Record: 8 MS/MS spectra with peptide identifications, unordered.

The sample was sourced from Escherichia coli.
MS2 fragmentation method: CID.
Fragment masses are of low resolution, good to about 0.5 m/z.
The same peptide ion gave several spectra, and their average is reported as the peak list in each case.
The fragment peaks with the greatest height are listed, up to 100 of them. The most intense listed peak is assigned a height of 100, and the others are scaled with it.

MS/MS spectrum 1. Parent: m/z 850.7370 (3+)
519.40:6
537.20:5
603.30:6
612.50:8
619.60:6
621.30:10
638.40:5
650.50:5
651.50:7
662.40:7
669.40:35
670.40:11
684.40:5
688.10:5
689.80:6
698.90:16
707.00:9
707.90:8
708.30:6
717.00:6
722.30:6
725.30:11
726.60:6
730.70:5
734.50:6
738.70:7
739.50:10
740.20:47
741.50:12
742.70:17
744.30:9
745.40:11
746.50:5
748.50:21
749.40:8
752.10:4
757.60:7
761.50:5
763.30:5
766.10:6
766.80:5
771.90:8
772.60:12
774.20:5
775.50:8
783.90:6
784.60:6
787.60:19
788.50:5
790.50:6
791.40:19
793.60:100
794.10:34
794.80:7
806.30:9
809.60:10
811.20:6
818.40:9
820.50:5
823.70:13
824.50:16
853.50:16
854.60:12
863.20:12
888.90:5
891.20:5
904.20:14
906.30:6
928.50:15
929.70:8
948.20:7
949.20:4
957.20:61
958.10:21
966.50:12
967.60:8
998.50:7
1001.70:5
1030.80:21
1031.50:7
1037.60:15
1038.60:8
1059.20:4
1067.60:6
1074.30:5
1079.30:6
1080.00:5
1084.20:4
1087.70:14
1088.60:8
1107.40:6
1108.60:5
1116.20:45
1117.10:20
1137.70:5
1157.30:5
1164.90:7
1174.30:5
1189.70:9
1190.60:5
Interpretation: ATFGNM[Oxidation]GMNDEETVALIAGGHTLGK 98%
Annotated peaks: 612.50 (y6); 621.30 (b6-NH3); 669.40 (y7); 670.40 (y7 iso1); 698.90 (b13-H2O++); 740.20 (y8); 748.50 (y15++ or b14-H2O++); 806.30 (y16++); 853.50 (y9); 863.20 (y17++); 928.50 (y18++); 957.20 (y19++); 966.50 (y10); 967.60 (y10 iso1); 1030.80 (y20++); 1037.60 (y11); 1038.60 (y11 iso1); 1087.70 (y21++); 1116.20 (y22++); 1189.70 (y23++)

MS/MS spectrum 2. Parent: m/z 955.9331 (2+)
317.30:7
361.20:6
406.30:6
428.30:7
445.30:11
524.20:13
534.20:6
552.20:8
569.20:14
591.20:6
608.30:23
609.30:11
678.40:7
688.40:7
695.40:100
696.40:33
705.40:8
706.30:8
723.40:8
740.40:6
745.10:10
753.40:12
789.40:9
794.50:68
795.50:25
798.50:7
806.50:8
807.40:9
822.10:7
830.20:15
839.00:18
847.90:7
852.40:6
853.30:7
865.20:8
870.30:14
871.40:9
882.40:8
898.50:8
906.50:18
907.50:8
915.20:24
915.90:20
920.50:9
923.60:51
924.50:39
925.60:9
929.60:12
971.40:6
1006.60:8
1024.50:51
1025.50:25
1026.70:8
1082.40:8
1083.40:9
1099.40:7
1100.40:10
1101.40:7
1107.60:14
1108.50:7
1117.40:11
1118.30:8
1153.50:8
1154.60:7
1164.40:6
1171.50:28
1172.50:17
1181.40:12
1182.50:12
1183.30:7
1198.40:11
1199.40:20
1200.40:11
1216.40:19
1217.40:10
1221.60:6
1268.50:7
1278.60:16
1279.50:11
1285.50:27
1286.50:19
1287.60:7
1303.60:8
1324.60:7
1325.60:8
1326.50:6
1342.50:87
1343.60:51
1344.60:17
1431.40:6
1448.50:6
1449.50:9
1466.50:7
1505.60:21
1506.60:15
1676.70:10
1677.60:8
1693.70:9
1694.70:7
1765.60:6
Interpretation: FSGNYGNM[Oxidation]TEVSYQVAK 99%
Annotated peaks: 317.30 (y3); 406.30 (b4); 428.30 (y4-NH3); 445.30 (y4); 552.20 (b5-NH3); 569.20 (b5); 591.20 (y5-NH3); 608.30 (y5); 678.40 (y6-NH3); 695.40 (y6); 696.40 (y6 iso1); 723.40 (b7-NH3); 740.40 (b7); 753.40 (y13++); 794.50 (y7); 795.50 (y7 iso1); 839.00 (y15++); 870.30 (b8-NH3); 871.40 (b8-NH3 iso1); 882.40 (y16++); 906.50 (y8-NH3); 907.50 (y8-NH3 iso1); 923.60 (y8); 971.40 (b9-NH3); 1006.60 (y9-H2O); 1024.50 (y9); 1025.50 (y9 iso1); 1099.40 (b10-H2O); 1100.40 (b10-NH3); 1101.40 (b10-NH3 iso1); 1117.40 (b10); 1118.30 (b10 iso1); 1153.50 (y10-H2O); 1171.50 (y10); 1172.50 (y10 iso1); 1198.40 (b11-H2O); 1199.40 (b11-NH3); 1200.40 (b11-NH3 iso1); 1216.40 (b11); 1217.40 (b11 iso1); 1268.50 (y11-NH3); 1285.50 (y11 or b12-H2O); 1303.60 (b12); 1324.60 (y12-H2O); 1325.60 (y12-NH3); 1326.50 (y12-NH3 iso1); 1342.50 (y12); 1343.60 (y12 iso1); 1448.50 (b13-H2O); 1449.50 (b13-NH3); 1466.50 (b13); 1505.60 (y13); 1506.60 (y13 iso1); 1676.70 (y15); 1677.60 (y15 iso1); 1693.70 (b15); 1694.70 (b15 iso1)

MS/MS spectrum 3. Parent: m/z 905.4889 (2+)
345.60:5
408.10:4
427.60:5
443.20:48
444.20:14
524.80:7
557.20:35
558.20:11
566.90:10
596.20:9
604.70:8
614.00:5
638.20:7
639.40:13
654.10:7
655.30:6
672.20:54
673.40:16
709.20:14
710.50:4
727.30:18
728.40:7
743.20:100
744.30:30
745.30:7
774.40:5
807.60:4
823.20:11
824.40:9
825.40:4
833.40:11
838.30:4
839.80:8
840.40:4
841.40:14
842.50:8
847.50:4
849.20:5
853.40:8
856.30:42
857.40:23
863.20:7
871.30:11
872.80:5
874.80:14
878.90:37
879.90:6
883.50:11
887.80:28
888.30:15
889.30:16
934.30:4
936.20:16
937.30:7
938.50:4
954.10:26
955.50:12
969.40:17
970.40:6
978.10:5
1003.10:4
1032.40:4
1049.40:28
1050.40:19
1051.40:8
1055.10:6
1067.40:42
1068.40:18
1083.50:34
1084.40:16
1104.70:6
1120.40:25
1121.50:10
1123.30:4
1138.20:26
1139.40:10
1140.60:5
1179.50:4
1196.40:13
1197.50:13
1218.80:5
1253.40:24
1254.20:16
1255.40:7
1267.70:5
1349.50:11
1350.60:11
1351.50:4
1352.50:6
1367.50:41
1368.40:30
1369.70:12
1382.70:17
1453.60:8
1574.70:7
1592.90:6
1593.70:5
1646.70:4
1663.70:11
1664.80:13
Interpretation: AATLADAINLLADNPQAK 99%
Annotated peaks: 443.20 (y4); 444.20 (y4 iso1); 557.20 (y5); 558.20 (y5 iso1); 596.20 (b7-H2O); 614.00 (b7); 654.10 (y6-H2O); 672.20 (y6); 709.20 (b8-H2O); 727.30 (b8); 728.40 (b8 iso1); 743.20 (y7); 744.30 (y7 iso1); 823.20 (b9-H2O); 838.30 (y8-H2O); 841.40 (b9); 842.50 (b9 iso1); 856.30 (y8); 857.40 (y8 iso1); 969.40 (y9); 970.40 (y9 iso1); 1049.40 (b11-H2O); 1067.40 (b11); 1068.40 (b11 iso1); 1083.50 (y10); 1084.40 (y10 iso1); 1120.40 (b12-H2O); 1179.50 (y11-NH3); 1196.40 (y11); 1253.40 (b13); 1267.70 (y12); 1349.50 (b14-H2O); 1350.60 (b14-NH3); 1351.50 (b14-NH3 iso1); 1367.50 (b14); 1368.40 (b14 iso1); 1382.70 (y13); 1453.60 (y14); 1574.70 (b16-H2O); 1646.70 (b17-NH3); 1663.70 (b17); 1664.80 (b17 iso1)

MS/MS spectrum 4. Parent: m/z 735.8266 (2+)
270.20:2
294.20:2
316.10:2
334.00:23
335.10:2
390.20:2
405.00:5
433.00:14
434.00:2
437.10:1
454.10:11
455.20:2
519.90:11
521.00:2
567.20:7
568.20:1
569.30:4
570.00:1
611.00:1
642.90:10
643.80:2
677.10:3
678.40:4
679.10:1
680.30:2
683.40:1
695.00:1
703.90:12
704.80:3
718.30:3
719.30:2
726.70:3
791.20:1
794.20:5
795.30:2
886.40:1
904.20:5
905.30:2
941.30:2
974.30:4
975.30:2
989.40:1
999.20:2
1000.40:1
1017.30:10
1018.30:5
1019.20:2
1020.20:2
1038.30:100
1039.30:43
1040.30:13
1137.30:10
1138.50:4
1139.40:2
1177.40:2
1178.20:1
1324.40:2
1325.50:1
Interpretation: DAM[Oxidation]VPM[Oxidation]GGLLC[Carbamidomethyl]M[Oxidation]K 99%
Annotated peaks: 334.00 (b3); 405.00 (a4); 433.00 (b4); 434.00 (b4 iso1); 454.10 (y3); 455.20 (y3 iso1); 519.90 (y9++); 567.20 (y4); 568.20 (y4 iso1); 569.30 (y10++); 642.90 (y11++); 677.10 (b6); 678.40 (y12++); 726.70 (p-H2O++); 794.20 (y7); 795.30 (y7 iso1); 904.20 (b9); 905.30 (b9 iso1); 999.20 (b10-H2O); 1017.30 (b10); 1018.30 (b10 iso1); 1038.30 (y9); 1039.30 (y9 iso1); 1137.30 (y10); 1138.50 (y10 iso1); 1177.40 (b11); 1324.40 (b12); 1325.50 (b12 iso1)

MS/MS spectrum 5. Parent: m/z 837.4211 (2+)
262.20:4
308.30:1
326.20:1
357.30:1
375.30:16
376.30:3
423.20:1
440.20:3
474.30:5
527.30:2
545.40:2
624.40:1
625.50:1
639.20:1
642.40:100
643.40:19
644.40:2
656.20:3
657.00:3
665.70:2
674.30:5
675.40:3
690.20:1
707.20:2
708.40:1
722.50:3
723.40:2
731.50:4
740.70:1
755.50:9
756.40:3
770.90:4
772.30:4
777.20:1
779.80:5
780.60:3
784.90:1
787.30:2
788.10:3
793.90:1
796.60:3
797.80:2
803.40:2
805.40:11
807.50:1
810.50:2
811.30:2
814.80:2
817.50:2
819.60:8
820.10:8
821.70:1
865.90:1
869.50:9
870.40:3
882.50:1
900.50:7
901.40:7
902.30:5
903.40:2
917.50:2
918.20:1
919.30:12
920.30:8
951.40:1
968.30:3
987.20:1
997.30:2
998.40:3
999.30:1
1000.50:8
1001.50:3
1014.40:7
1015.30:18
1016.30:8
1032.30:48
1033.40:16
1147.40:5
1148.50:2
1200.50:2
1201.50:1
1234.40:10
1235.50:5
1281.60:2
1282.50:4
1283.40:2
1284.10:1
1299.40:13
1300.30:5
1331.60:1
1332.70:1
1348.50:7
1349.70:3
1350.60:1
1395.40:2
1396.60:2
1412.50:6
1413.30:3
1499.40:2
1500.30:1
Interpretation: DPLNSM[Oxidation]MNIPAVLSR 98%
Annotated peaks: 262.20 (y2); 375.30 (y3); 376.30 (y3 iso1); 440.20 (b4); 474.30 (y4); 642.40 (y6); 643.40 (y6 iso1); 656.20 (b6-H2O); 674.30 (b6); 731.50 (y13++); 755.50 (y7); 756.40 (y7 iso1); 779.80 (y14++); 788.10 (b7-NH3); 805.40 (b7); 869.50 (y8); 870.40 (y8 iso1); 901.40 (b8-H2O); 919.30 (b8); 920.30 (b8 iso1); 1000.50 (y9); 1001.50 (y9 iso1); 1014.40 (b9-H2O); 1015.30 (b9-NH3); 1016.30 (b9-NH3 iso1); 1032.30 (b9); 1033.40 (b9 iso1); 1147.40 (y10); 1148.50 (y10 iso1); 1200.50 (b11); 1201.50 (b11 iso1); 1234.40 (y11); 1235.50 (y11 iso1); 1282.50 (b12-NH3); 1283.40 (b12-NH3 iso1); 1299.40 (b12); 1300.30 (b12 iso1); 1348.50 (y12); 1349.70 (y12 iso1); 1412.50 (b13); 1413.30 (b13 iso1)

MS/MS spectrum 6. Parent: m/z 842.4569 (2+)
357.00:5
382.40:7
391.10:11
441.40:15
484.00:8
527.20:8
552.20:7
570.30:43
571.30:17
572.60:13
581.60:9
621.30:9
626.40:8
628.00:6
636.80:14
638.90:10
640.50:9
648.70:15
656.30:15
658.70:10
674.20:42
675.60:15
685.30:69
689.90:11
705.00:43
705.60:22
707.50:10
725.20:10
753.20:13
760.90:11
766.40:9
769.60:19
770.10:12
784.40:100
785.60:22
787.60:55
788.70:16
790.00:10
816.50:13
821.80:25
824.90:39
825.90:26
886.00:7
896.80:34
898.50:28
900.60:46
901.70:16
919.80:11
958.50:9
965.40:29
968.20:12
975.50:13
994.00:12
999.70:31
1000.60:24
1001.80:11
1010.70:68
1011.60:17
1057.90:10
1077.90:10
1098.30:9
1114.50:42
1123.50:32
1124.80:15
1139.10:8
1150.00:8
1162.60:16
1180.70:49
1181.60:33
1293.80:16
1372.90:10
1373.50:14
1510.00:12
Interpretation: FKDLGLLIVDEEHR 99%
Annotated peaks: 391.10 (b3); 441.40 (y3); 552.20 (y4-H2O); 570.30 (y4); 571.30 (y4 iso1); 685.30 (y5); 705.00 (y12++); 766.40 (y6-H2O); 784.40 (y6); 785.60 (y6 iso1); 787.60 (b7); 788.70 (b7 iso1); 900.60 (b8); 901.70 (b8 iso1); 999.70 (b9); 1000.60 (b9 iso1); 1010.70 (y8); 1011.60 (y8 iso1); 1123.50 (y9); 1180.70 (y10); 1181.60 (y10 iso1); 1293.80 (y11); 1372.90 (b12)

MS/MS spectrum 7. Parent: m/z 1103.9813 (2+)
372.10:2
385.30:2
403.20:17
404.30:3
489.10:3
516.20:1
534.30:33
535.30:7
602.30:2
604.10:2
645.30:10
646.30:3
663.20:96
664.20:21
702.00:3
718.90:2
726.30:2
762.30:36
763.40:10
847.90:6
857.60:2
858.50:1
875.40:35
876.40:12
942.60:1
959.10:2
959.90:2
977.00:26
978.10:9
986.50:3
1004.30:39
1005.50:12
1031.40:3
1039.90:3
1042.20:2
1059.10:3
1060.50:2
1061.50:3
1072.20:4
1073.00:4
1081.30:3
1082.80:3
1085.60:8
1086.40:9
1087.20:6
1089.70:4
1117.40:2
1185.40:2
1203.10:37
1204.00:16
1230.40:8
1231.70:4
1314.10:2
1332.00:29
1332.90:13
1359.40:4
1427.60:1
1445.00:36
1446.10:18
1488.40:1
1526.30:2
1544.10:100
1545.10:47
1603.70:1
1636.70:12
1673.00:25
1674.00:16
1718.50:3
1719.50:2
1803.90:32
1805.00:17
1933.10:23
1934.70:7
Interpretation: C[Pyro-carbamidomethyl]DMVDDEELLELVEMEVR 99%
Annotated peaks: 372.10 (b3-H2O); 403.20 (y3); 404.30 (y3 iso1); 489.10 (b4); 534.30 (y4); 535.30 (y4 iso1); 604.10 (b5); 645.30 (y5-H2O); 663.20 (y5); 664.20 (y5 iso1); 718.90 (b6); 762.30 (y6); 763.40 (y6 iso1); 875.40 (y7); 876.40 (y7 iso1); 977.00 (b8); 978.10 (b8 iso1); 986.50 (y8-H2O); 1004.30 (y8); 1072.20 (b9-H2O); 1185.40 (b10-H2O); 1203.10 (b10); 1204.00 (b10 iso1); 1427.60 (b12-H2O)

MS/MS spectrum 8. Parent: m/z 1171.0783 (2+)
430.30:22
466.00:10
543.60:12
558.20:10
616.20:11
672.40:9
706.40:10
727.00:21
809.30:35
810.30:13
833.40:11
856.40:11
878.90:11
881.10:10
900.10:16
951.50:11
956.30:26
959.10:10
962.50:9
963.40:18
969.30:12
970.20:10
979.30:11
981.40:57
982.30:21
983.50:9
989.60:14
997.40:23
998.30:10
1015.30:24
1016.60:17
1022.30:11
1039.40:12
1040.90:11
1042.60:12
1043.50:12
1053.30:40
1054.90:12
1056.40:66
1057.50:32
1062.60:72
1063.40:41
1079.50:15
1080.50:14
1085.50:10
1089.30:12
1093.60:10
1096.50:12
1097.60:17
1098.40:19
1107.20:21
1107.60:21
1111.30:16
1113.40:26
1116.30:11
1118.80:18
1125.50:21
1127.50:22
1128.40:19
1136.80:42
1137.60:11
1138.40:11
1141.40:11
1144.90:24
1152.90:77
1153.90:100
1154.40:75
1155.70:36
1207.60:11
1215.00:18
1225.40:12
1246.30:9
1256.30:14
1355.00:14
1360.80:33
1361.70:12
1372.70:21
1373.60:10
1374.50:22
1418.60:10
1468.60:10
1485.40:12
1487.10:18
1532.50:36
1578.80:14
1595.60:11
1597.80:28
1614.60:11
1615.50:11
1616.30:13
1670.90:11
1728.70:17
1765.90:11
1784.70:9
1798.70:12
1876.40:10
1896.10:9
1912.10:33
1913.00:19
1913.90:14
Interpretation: GLGAMIAIELFEDGDHNKPDAK 99%
Annotated peaks: 430.30 (y4 or b5); 558.20 (y5); 672.40 (y6); 809.30 (y7); 810.30 (y7 iso1); 856.40 (b9); 900.10 (y16++); 951.50 (b10-H2O); 981.40 (y9); 982.30 (y9 iso1); 1022.30 (y18++); 1062.60 (b20++); 1079.50 (y10-NH3); 1096.50 (y10); 1207.60 (y11-H2O); 1360.80 (b13); 1361.70 (b13 iso1); 1372.70 (y12); 1373.60 (y12 iso1); 1597.80 (y14-NH3); 1765.90 (b17-H2O); 1912.10 (y17); 1913.00 (y17 iso1)